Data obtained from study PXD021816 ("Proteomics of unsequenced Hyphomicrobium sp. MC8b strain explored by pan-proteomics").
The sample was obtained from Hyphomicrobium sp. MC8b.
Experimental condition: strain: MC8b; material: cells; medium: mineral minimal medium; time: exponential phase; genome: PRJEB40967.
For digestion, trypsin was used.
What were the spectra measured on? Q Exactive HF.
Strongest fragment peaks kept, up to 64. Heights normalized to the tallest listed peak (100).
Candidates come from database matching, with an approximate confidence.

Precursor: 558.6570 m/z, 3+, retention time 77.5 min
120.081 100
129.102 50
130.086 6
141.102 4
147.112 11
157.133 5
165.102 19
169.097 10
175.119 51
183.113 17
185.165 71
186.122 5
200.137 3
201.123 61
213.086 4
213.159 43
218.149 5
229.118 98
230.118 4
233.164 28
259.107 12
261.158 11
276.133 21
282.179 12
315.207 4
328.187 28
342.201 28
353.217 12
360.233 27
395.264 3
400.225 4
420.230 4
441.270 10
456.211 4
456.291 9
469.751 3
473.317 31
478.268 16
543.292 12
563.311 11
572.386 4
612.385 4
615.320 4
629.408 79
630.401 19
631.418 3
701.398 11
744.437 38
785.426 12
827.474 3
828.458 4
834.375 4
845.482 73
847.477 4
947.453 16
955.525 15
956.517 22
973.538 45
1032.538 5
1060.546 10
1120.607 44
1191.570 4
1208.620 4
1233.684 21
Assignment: no reliable match